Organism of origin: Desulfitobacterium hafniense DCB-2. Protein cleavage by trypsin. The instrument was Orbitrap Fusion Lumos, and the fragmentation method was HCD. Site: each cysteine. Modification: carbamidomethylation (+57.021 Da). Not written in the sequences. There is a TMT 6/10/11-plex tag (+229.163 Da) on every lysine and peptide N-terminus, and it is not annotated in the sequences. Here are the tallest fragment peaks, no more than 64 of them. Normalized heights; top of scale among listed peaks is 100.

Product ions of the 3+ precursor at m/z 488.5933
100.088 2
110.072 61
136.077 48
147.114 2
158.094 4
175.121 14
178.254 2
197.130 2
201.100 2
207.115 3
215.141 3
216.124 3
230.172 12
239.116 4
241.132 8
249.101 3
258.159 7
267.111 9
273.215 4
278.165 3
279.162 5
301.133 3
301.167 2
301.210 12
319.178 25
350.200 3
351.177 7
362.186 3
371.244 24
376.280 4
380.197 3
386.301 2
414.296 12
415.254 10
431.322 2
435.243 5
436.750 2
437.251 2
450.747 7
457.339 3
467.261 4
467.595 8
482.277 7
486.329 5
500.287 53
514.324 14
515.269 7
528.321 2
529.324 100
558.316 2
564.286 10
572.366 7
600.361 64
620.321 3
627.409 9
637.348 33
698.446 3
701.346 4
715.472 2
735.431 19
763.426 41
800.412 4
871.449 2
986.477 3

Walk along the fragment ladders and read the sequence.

At charge 3+, a precursor m/z of 488.5933 gives a neutral mass of 1462.758 Da.

y ladder as read from the C-terminus, with water plus a proton (19.018) as the base:
y1 175.121: +156.103 = R
y3 435.243: +260.122 = a gap that could be L/I + M(+15.99), or P + Y
y4 564.286: +129.043 = E
y5 701.346: +137.060 = H
Interval from the last y ion to the full peptide (MH+): 762.42 = residues not identified by this step

The b series is read from the N-terminus and starts from a proton (1.007):
b1 301.210: +300.203 = A with the terminal +229.16
b2 414.296: +113.086 = L/I
b3 529.324: +115.028 = D
b4 600.361: +71.037 = A
b5 763.426: +163.065 = Y

Combined: ALDAYHE[260.122]R. These steps give only the mass of each gap. I and L are not distinguished.

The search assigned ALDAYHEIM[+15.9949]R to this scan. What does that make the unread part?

The gap of 260.122 is IM[+15.9949], calculated 260.119.
The whole peptide comes to 1462.744 Da, against 1462.758 measured.

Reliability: 99%
Peak labels: {"110.072": "H immonium", "136.077": "Y immonium", "158.094": "y1-NH3", "175.121": "y1", "230.172": "whole tag", "239.116": "int(HE-CO)", "249.101": "int(HE-H2O)", "258.159": "y2-CH4SO", "267.111": "int(HE)", "273.215": "a1", "301.133": "int(YH)", "301.210": "b1", "319.178": "y5-CH4SO++", "351.177": "y5++", "362.186": "int(HEI-H2O)", "371.244": "y3-CH4SO", "380.197": "int(HEI)", "386.301": "a2", "414.296": "b2", "435.243": "y3", "450.747": "b6++", "467.261": "prec-CH4SO+++", "500.287": "y4-CH4SO", "515.269": "b7++", "529.324": "b3", "564.286": "y4", "572.366": "a4", "600.361": "b4", "637.348": "y5-CH4SO", "701.346": "y5", "735.431": "a5", "763.426": "b5", "800.412": "y6-CH4SO", "871.449": "y7-CH4SO", "986.477": "y8-CH4SO"}